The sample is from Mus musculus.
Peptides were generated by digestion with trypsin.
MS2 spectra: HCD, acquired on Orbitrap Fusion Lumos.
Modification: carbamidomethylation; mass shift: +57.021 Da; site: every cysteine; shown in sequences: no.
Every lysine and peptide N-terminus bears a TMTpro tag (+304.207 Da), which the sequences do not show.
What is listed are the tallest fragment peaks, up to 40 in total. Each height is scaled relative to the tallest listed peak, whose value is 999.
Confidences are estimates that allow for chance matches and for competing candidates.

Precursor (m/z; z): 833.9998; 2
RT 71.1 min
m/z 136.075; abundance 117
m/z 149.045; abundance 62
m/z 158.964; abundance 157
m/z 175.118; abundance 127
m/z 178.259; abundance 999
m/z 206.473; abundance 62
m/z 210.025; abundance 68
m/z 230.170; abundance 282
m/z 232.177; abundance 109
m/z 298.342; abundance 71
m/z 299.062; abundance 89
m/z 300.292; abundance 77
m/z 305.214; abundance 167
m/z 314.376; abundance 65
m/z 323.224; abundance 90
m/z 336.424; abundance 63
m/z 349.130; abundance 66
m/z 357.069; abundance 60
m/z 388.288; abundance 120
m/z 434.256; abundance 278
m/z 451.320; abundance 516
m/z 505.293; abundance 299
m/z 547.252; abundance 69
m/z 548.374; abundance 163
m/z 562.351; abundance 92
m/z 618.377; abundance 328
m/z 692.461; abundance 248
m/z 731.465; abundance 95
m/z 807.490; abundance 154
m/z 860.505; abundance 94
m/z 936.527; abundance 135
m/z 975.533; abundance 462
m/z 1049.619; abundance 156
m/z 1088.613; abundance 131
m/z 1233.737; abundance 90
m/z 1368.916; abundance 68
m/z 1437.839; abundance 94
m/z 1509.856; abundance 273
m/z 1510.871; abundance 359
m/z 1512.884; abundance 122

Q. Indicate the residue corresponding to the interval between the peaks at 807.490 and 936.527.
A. The gap is 129.037, which matches glutamate (E), residue mass 129.043.

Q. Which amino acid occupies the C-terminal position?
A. The residue is lysine (K).

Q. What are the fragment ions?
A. {"451.320": "y1", "975.533": "b6", "618.377": "b3", "505.293": "b2", "434.256": "b1", "692.461": "y3", "305.214": "cleaved tag", "1049.619": "y6", "807.490": "y4", "936.527": "y5", "1088.613": "b7", "731.465": "b4", "860.505": "b5", "562.351": "y2-17", "1233.737": "y8"}

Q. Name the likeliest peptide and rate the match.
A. EAILEDLQK, 99%

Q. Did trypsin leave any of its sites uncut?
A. No.

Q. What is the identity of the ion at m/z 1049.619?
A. The peak at m/z 1049.619 belongs to y6, i.e. the last 6 residues (LEDLQK), charge 1+.

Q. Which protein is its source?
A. Long-chain-fatty-acid--CoA ligase 5 (Acsl5, Q8JZR0), residues 617 to 625.